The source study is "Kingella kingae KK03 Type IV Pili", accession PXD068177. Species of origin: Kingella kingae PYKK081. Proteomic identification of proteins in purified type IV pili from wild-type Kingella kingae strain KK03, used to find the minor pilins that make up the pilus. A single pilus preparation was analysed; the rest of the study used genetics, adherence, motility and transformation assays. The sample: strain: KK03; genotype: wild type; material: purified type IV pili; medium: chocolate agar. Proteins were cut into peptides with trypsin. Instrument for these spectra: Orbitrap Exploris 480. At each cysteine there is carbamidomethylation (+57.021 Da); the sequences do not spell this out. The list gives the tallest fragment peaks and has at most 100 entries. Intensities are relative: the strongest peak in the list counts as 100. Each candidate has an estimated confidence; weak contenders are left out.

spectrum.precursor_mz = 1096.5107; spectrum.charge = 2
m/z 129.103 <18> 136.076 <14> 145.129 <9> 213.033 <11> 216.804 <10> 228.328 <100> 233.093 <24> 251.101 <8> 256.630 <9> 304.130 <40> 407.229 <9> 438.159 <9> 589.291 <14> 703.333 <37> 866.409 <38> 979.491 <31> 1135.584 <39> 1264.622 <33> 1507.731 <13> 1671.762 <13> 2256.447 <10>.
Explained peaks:
ion	m/z
y5	589.291
y6 +N	703.333
y7 +Y	866.409
y8 +L	979.491
y10 +GV	1135.584
y11 +E	1264.622
y13 +NE	1507.731
b2 +YS	251.101
y1-H2O	129.103
b2-H2O	233.093
b3-H2O	304.130
immonium Y	136.076
Peptide candidates:
#1 YSALSYNEEGVLYNQNEAK, 0.90
Mods: none; Calculated mass: 2191.0069 Da; Precursor error: -0.0 ppm; Explained intensity: 63%; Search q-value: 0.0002; From protein: Transferrin-binding protein B (tbpB_1, A0AAX2J1G0); Precursor neutral mass: 2191.007 Da